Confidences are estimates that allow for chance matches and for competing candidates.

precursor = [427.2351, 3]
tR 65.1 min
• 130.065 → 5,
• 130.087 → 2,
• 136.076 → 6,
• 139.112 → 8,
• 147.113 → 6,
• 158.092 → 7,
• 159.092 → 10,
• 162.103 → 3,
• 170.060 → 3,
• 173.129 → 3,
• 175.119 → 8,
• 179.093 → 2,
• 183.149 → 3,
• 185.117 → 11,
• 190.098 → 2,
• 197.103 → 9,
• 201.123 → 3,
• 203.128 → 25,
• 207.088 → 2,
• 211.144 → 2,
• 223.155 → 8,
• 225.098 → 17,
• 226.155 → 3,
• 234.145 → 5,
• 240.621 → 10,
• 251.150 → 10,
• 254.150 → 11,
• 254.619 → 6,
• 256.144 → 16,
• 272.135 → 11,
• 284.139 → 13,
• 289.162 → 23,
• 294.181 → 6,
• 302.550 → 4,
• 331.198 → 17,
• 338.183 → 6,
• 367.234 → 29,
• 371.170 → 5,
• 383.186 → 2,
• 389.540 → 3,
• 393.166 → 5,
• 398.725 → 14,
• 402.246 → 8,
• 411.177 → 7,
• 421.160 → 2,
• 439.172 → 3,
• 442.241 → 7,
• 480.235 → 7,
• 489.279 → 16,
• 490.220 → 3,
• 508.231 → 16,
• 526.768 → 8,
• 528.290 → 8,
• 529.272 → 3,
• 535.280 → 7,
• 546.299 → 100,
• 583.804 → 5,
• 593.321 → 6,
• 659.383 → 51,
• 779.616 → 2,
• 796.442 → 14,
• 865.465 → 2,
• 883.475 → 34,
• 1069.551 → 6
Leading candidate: IPWSHLGSIGGR - confident, 99%
Modifications: none
Molecular formula: C58H90N18O15
Theoretical neutral mass: 1278.6833 Da
Precursor error: +0.1 ppm
Intensity explained: 71%
Cleavages seen: 10 of 11
Protein's organism: Cajanus cajan
Order not shown by the fragments: none
Fragment assignments: 175.119: y1 | 289.162: y3 | 402.246: y4 | 489.279: y5 | 546.299: y6 | 659.383: y7 | 796.442: y8 | 398.725: y8 2+ | 883.475: y9 | 442.241: y9 2+ | 1069.551: y10 | 535.280: y10 2+ | 583.804: y11 2+ | 389.540: y11 3+ | 211.144: b2 | 158.092: y1-NH3 | 272.135: y3-NH3 | 528.290: y6-H2O | 529.272: y6-NH3 | 865.465: y9-H2O | 526.768: y10-NH3 2+ | 183.149: a2 | 173.129: internal SI-CO | 197.103: internal SH-CO | 201.123: internal SI | 207.088: internal SH-H2O | 223.155: internal HL-CO | 225.098: internal SH | 251.150: internal HL | 256.144: internal PW-CO | 284.139: internal PW | 338.183: internal SHL | 371.170: internal PWS | 393.166: internal WSH-H2O | 411.177: internal WSH | 508.231: internal PWSH | 159.092: W immonium

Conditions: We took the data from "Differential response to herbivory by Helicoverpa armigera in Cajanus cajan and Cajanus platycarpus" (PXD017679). The biological source of the sample is Cajanus cajan. Sample details: material: leaf. Enzyme: trypsin. Instrument = Q Exactive HF.